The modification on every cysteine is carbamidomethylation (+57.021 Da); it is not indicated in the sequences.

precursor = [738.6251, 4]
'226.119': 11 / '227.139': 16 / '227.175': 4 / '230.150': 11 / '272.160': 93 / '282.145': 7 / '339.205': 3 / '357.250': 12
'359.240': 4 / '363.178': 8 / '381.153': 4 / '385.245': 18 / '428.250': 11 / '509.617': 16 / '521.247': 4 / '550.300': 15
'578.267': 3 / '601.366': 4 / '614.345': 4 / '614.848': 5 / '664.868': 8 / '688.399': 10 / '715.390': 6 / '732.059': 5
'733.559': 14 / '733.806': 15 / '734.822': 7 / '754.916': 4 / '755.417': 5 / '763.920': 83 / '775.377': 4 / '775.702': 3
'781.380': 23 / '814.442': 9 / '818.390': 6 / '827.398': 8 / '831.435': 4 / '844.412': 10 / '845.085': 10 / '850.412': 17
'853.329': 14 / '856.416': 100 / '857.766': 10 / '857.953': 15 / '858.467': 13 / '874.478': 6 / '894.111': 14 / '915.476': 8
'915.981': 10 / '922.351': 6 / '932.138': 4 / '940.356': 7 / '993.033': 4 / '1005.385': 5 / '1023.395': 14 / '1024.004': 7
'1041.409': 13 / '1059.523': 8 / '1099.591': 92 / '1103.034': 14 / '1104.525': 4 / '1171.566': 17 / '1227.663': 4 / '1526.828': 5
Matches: {"SALIPQHSAGCDSTPTTKPQWSLELAR": 0.99}
Modifications: only the fixed ones
Chemical formula: C127H203N37O42S
Calculated monoisotopic mass: 2950.4607 Da
Mass error: +3.6 ppm
Explained intensity: 75%
Backbone bonds with an ion: 18 of 26
From protein: Transcription initiation factor TFIID subunit 2 (TAF2, Q6P1X5)
Taxon: Homo sapiens
Residues whose order the peaks leave open: S1-L3, P5-Q6, G10-C11, P19-Q20, L23-E24, L25-R27
Explained peaks:
226.119 internal PQ
227.175 internal LI
230.150 internal TK
272.160 b3
339.205 internal IPQ
357.250 a4
359.240 y3
363.178 internal PQH
385.245 b4
428.250 internal PTTK
509.617 y13^3
521.247 internal PQHSA
550.300 y9^2
578.267 internal PQHSAG
601.366 y5
614.345 y10^2
614.848 y10^2+i
664.868 y11^2
688.399 y6
715.390 y12^2
754.916 y13-H2O^2
755.417 y13-H2O^2+i
763.920 y13^2
781.380 y21^3
814.442 y14^2
856.416 y23^3
857.953 y15^2
874.478 y7
894.111 y24^3
915.476 y16^2
915.981 y16^2+i
1024.004 y18^2
1059.523 y19^2
1099.591 y9
1103.034 y20^2
1104.525 b11-H2O
1171.566 y21^2
1526.828 y13

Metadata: Biological source: Homo sapiens. Sample details: strain: HEK293T; material: cells. enzyme=trypsin. The experiment used HCD for fragmentation.